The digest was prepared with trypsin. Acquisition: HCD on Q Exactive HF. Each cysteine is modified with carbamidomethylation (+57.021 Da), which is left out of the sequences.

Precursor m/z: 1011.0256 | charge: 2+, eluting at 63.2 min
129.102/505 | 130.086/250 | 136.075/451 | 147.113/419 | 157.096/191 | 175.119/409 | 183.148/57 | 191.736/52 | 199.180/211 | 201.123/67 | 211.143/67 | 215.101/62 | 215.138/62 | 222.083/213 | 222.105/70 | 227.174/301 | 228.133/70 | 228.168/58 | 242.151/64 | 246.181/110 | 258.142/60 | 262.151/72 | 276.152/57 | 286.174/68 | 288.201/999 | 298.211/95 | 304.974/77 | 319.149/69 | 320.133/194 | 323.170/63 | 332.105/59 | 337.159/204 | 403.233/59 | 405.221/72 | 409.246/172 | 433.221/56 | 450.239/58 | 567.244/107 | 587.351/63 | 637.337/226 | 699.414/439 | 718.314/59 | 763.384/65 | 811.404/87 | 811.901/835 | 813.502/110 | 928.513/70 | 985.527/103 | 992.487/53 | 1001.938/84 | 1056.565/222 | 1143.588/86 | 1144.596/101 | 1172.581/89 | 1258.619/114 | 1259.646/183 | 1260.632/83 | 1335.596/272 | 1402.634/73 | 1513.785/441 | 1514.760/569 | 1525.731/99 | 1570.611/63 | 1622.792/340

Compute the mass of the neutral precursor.
Taking the proton mass 1.00728 off the m/z and then multiplying by 2 gives 2020.037 Da.

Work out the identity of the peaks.
175.119 → y1 +R
288.201 → y2 +I
403.233 → y3 +N[Deamidated]
587.351 → y5 +IA
985.527 → y9
1056.565 → y10 +A
1525.731 → y14
1622.792 → y15 +P
811.901 → y15^2
227.174 → b2 +IL
298.211 → b3 +A
199.180 → a2
286.174 → int(LAT)
323.170 → int(PPQ)

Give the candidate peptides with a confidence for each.
ILATPPQEDAPSVDIAN[Deamidated]IR
Probability: 0.99

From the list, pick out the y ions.
y1, y2, y3, y5, y9, y10, y14 and y15.

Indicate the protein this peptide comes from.
Transketolase (Tkt, P40142), residues 284 to 302.

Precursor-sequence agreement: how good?
theoretical_mz=1011.0311; error=-5.5 ppm.